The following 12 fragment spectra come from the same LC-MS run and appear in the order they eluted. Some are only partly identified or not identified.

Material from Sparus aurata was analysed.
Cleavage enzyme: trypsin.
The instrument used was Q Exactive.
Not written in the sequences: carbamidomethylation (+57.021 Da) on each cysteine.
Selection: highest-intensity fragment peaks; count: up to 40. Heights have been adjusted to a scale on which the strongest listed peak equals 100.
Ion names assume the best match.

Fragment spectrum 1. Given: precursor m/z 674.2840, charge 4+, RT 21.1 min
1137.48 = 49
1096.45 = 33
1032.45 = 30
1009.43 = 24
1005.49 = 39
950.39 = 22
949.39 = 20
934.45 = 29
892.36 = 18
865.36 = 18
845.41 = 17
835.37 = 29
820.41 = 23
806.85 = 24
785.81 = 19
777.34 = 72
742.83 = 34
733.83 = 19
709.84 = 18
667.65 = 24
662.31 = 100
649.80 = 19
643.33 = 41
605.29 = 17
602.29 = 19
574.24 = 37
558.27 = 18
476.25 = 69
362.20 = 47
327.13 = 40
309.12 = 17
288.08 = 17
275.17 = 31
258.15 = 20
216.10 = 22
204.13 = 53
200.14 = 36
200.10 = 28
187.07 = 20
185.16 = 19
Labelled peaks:
- y2, 204.13
- y3, 275.17
- y4, 362.20
- y5, 476.25
- y6, 605.29
- y7, 662.31
- y8, 777.34
- y9, 892.36
- y10, 949.39
- b2, 200.10
- y3-NH3, 258.15
- b11-NH3++, 649.80
- b14-H2O++, 806.85
- b17-H2O++, 950.39
- internal GE, 187.07
- internal SAG, 216.10
- internal DGD, 288.08
Possible identities:
* QAIEDKEKEEDGEEDGDDGENSAGK - 0.90
Modified residues: none; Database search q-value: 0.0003; Organism: Sparus aurata; Measured neutral mass: 2693.107 Da; Order not fixed by the main ion series: Q1-A2, I3-D15, G24-K25

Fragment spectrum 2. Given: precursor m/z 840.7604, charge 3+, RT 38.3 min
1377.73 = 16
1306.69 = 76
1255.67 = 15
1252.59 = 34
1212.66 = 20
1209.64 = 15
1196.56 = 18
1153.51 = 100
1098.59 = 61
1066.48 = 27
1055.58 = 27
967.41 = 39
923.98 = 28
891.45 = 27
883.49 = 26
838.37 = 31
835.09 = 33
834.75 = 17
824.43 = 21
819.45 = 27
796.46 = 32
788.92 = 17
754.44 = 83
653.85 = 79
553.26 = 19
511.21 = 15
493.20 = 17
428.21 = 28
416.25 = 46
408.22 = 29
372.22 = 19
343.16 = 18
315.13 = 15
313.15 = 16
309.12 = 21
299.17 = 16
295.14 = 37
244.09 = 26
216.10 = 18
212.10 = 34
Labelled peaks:
- y4, 416.25
- y7, 754.44
- y11, 1209.64
- y12, 1306.69
- y12++, 653.85
- y13, 1377.73
- y16++, 788.92
- y17++, 824.43
- y19++, 923.98
- b2, 216.10
- b13-H2O, 1196.56
- parent-H2O+++, 834.75
- parent-NH3+++, 835.09
- internal PPDKD, 553.26
Possible identities:
* QSQTTQAQAGAAAPPDKDPQLPTAK - 0.90
Modified residues: none; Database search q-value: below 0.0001; Organism: Sparus aurata; Measured neutral mass: 2519.259 Da; Order not fixed by the main ion series: Q1-S2, Q3-Q6, A7-Q8, G10-A12, P15-D18, P19-L21, P22-K25

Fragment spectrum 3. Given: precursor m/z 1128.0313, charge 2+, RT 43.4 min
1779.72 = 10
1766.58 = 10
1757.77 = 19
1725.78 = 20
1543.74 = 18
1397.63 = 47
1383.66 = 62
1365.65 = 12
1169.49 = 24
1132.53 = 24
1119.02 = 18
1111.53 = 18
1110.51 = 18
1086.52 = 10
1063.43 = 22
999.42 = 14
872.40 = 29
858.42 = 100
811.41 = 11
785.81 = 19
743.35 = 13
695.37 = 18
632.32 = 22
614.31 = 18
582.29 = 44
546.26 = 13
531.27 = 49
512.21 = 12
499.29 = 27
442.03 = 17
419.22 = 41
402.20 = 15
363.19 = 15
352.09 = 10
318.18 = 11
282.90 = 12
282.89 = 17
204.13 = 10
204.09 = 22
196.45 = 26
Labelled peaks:
- y3, 363.19
- y5, 531.27
- y6, 632.32
- y8, 858.42
- y10, 1086.52
- y13, 1383.66
- b5, 499.29
- b6, 614.31
- b7, 743.35
- b8, 872.40
- b13, 1397.63
- y13-H2O, 1365.65
- parent-H2O++, 1119.02
Possible identities:
* KAEAVDEEPAEEVPETPASEK - 0.90
Modified residues: none; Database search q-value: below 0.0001; Organism: Sparus aurata; Measured neutral mass: 2254.048 Da; Order not fixed by the main ion series: K1-V5, P9-E11, E12-V13, P14-E15, P17-A18, S19-K21

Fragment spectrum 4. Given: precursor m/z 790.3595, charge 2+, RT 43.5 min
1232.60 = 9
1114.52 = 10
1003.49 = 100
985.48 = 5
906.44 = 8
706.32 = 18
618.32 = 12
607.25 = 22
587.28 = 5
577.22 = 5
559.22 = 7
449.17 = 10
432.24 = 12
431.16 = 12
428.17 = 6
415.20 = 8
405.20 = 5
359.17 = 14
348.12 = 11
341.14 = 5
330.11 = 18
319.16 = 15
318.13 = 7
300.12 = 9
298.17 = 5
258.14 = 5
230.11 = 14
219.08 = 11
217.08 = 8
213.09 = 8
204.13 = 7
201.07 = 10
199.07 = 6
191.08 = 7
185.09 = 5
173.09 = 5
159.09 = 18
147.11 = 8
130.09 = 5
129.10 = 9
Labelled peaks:
- y1, 147.11
- y3, 405.20
- y5, 607.25
- y6, 706.32
- y8, 906.44
- y9, 1003.49
- y11, 1232.60
- b2, 219.08
- b3, 348.12
- b4, 449.17
- b5, 577.22
- y1-H2O, 129.10
- y1-NH3, 130.09
- y2-H2O, 258.14
- y9-H2O, 985.48
- y10-NH3, 1114.52
- b2-H2O, 201.07
- b3-H2O, 330.11
- b4-H2O, 431.16
- b5-H2O, 559.22
- a2, 191.08
- internal PS, 185.09
- internal SE-H2O, 199.07
- internal SE, 217.08
- internal TQ, 230.11
- internal PSI, 298.17
- internal SET-H2O, 300.12
- internal SET, 318.13
Possible identities:
* MSETQPSIVSDEEK - 0.99
Modified residues: none; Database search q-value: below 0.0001; Organism: Sparus aurata; Measured neutral mass: 1578.704 Da; Order not fixed by the main ion series: M1-S2, S7-I8, S10-D11

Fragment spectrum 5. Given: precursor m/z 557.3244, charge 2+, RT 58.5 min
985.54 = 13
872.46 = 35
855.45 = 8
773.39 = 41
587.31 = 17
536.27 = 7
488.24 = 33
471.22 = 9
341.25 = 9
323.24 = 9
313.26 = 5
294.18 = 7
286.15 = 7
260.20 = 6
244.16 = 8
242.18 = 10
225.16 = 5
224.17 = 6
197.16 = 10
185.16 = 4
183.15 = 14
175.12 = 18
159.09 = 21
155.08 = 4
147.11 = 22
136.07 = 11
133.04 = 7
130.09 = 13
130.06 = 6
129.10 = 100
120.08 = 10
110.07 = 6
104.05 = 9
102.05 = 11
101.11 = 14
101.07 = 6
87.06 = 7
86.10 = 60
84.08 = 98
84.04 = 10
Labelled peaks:
- y1, 175.12
- y4, 488.24
- y5, 587.31
- y6, 773.39
- y7, 872.46
- y8, 985.54
- b2, 242.18
- b3, 341.25
- y4-NH3, 471.22
- b2-H2O, 224.17
- b2-NH3, 225.16
- b3-H2O, 323.24
- a1, 101.11
- a3, 313.26
- internal VW, 286.15
- imm(E-H2O), 84.04
- imm(K-NH3), 84.08
- imm(L/I), 86.10
- imm(E), 102.05
- imm(W), 159.09
Possible identities:
* KLVWVPSER - 0.99
Modified residues: none; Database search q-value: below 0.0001; Measured neutral mass: 1112.634 Da; Order not fixed by the main ion series: P6-E8

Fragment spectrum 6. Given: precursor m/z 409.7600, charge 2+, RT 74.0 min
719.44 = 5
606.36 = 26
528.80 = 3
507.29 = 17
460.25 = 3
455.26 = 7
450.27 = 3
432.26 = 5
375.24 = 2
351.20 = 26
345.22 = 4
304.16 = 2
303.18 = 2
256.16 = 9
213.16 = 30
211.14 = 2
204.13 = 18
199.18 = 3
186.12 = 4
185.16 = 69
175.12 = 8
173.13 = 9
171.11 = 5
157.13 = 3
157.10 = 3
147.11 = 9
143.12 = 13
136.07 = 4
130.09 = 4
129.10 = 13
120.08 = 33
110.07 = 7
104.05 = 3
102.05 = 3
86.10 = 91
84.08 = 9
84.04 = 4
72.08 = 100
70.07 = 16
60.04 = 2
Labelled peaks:
- y1, 147.11
- y2, 204.13
- y3, 351.20
- y4, 450.27
- y5, 507.29
- y6, 606.36
- y7, 719.44
- b2, 213.16
- y1-H2O, 129.10
- y1-NH3, 130.09
- y2-H2O, 186.12
- y4-H2O, 432.26
- a2, 185.16
- internal VG, 157.10
- internal VGV, 256.16
- internal GVF, 304.16
- imm(V), 72.08
- imm(K-NH3), 84.08
- imm(L/I), 86.10
- imm(F), 120.08
Possible identities:
* VLVGVFGK - 0.99
Modified residues: none; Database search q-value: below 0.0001; Organism: Sparus aurata; Measured neutral mass: 817.505 Da; Order not fixed by the main ion series: none

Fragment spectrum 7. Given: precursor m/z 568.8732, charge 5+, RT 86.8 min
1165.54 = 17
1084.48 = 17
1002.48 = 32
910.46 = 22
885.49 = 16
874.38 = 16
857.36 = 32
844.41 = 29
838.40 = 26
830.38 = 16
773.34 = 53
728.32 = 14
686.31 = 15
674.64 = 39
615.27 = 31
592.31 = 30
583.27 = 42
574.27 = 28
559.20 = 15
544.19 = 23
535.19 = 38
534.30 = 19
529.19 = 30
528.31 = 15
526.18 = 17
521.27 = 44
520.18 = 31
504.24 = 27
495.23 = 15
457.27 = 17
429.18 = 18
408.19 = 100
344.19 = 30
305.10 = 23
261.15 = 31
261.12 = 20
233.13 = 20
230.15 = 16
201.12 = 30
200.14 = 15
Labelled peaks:
- y2, 261.15
- y3, 408.19
- y4, 521.27
- y5, 592.31
- y14++, 838.40
- b7, 773.34
- b9, 1002.48
- b10, 1165.54
- b10++, 583.27
- b17+++, 674.64
- y3-CH4SO, 344.19
- y4-CH4SO, 457.27
- y4-NH3, 504.24
- y5-CH4SO, 528.31
- b8-NH3, 857.36
- b8-NH3++, 429.18
- b10-H2O++, 574.27
- internal TK, 230.15
- internal YP-CO, 233.13
- internal YP, 261.12
- internal PYVCHA, 728.32
Possible identities:
* SADDRLDTKYPYVCHAELNAIM(+15.99)NK - 0.90
Modified residues: oxidation on M22; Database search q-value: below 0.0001; Measured neutral mass: 2839.330 Da; Order not fixed by the main ion series: S1-D7, T8-K9, P11-E17, L18-N19, N23-K24

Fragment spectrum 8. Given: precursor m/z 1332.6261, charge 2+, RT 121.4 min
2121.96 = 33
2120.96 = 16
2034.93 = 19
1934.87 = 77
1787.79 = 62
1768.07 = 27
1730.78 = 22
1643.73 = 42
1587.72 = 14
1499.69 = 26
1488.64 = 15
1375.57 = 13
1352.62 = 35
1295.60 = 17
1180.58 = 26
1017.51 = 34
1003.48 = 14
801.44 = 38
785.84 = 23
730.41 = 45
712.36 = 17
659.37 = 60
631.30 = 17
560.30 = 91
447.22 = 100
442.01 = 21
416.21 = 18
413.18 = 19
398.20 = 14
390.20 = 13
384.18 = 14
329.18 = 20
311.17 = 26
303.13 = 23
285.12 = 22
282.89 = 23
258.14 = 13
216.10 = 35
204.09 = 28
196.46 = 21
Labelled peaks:
- y3, 390.20
- y4, 447.22
- y5, 560.30
- y6, 659.37
- y8, 801.44
- y10, 1017.51
- y11, 1180.58
- y12, 1295.60
- y13, 1352.62
- y14, 1499.69
- y16, 1643.73
- y17, 1730.78
- y18, 1787.79
- y19, 1934.87
- y21, 2120.96
- b3, 329.18
- b4, 416.21
- b6, 631.30
- y2-H2O, 258.14
- b3-H2O, 311.17
- b4-H2O, 398.20
- b7-H2O, 712.36
- b10-H2O, 1003.48
- internal SQ, 216.10
- internal SQS-H2O, 285.12
- internal SQS, 303.13
- y21 13C, 2121.96
Possible identities:
* ISQSQSVFGSGSFGDYSEAAVIGNEK - 0.99
Modified residues: none; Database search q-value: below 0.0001; Organism: Sparus aurata; Measured neutral mass: 2663.238 Da; Order not fixed by the main ion series: I1-Q3, G11-S12, S17-E18, N24-K26

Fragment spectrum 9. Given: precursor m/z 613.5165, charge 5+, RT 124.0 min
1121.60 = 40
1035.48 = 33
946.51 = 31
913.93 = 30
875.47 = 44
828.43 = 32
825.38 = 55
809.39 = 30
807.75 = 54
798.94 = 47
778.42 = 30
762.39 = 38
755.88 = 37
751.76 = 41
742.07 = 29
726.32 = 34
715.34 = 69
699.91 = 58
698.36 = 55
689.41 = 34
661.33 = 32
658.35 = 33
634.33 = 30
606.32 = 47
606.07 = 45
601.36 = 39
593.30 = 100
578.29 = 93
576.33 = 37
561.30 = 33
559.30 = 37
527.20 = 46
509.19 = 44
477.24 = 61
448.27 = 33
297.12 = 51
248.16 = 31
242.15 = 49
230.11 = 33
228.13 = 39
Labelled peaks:
- y5, 477.24
- y6, 578.29
- y7, 715.34
- y8, 828.43
- y11++, 593.30
- y22+++, 807.75
- y11-CH4SO, 1121.60
- y11-CH4SO++, 561.30
Possible identities:
* VTQGQEPPHLMSLFQGKPM(+15.99)IIHTGGTSR - 0.60
Measured neutral mass: 3062.546 Da

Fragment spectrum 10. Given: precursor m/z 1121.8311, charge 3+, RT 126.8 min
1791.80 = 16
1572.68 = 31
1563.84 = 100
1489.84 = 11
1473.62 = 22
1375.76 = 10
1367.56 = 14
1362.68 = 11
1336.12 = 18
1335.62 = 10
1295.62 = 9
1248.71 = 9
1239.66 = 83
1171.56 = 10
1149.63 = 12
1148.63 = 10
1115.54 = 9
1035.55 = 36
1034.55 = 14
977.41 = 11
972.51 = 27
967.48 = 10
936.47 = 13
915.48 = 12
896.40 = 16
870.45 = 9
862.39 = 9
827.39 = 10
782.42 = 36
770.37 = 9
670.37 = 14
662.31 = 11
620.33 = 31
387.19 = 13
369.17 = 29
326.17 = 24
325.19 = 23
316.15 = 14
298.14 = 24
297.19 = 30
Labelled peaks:
- y6, 662.31
- y8, 862.39
- y9, 977.41
- y12, 1367.56
- y16, 1791.80
- y16++, 896.40
- b6, 670.37
- b8, 870.45
- b13, 1473.62
- b14, 1572.68
Possible identities:
* AVKEEIAEEEDDDVPDLVENFDEASKNEAN - 0.90
Modified residues: none; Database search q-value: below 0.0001; Organism: Sparus aurata; Measured neutral mass: 3362.471 Da; Order not fixed by the main ion series: A1-I6, A7-E8, E9-D13, P15-V18, E19-F21, E23-A24, S25-N30
Likely also present: DLSAPGSAAGPAGTVTSTASVPGGLPGLGPTSAGNIQK (3+), giving b3 316.15, b4 387.19, b9 770.37, b10 827.39, y9 915.48, y10 972.51, y13 1239.66, y17 1563.84

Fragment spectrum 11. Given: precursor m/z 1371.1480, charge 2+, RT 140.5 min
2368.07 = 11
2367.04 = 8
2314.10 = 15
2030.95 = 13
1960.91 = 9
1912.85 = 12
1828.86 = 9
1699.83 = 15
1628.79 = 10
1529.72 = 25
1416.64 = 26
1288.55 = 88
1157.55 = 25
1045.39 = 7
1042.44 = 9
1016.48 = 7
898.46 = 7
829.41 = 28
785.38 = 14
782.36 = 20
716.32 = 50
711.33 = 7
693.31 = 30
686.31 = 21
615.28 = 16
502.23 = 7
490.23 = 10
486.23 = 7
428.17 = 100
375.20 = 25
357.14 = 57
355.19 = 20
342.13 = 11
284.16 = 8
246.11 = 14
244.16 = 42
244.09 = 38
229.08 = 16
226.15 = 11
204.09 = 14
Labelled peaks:
- y2, 244.16
- y3, 375.20
- y4, 490.23
- y6, 716.32
- y7, 829.41
- y11, 1288.55
- y12, 1416.64
- y13, 1529.72
- y14, 1628.79
- y15, 1699.83
- y16, 1828.86
- y18, 2030.95
- y21, 2314.10
- y21++, 1157.55
- b2, 229.08
- b3, 357.14
- b4, 428.17
- b7, 711.33
- b8, 782.36
- b10, 1042.44
- b18, 1912.85
- y2-H2O, 226.15
- b7-H2O, 693.31
- internal DQ, 244.09
- internal PSV, 284.16
- internal PED, 342.13
- internal APSV, 355.19
- internal PSVAM, 486.23
- internal PSVAME, 615.28
Possible identities:
* (+42.01)-ADQAPSVAMEAVLKPSCDLPEDMPK - 0.99
Modified residues: acetylation on the N-terminus; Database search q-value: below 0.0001; Organism: Sparus aurata; Measured neutral mass: 2740.281 Da; Order not fixed by the main ion series: A1-D2, P5-V7, P15-D18, P20-E21, P24-K25

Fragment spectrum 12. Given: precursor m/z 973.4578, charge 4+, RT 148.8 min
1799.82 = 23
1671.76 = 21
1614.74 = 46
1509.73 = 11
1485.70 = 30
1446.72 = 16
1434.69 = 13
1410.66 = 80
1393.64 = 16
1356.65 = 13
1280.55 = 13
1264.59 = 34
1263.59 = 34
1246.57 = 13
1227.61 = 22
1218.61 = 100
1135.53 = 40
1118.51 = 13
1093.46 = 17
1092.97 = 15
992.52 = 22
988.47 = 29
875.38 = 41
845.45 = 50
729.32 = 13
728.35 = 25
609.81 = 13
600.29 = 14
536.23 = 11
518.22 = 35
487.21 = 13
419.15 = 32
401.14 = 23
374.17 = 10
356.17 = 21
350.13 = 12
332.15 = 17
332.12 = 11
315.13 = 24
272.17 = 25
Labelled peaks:
- y2, 272.17
- y7, 845.45
- y8, 992.52
- y10, 1218.61
- y10++, 609.81
- y12, 1446.72
- y29+++, 1135.53
- b3, 356.17
- b4, 487.21
- b5, 600.29
- b6, 728.35
- b19++, 1092.97
- b22++, 1280.55
- internal PEF, 374.17
Possible identities:
* AHFMIQPLAYHTPDCGCQGFIDLPEFPFSLEPR - 0.90
Modified residues: only the fixed ones; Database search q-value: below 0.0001; Measured neutral mass: 3889.802 Da; Order not fixed by the main ion series: A1-F3, P7-G19, F20-I21, P24-E25, P27-E31, P32-R33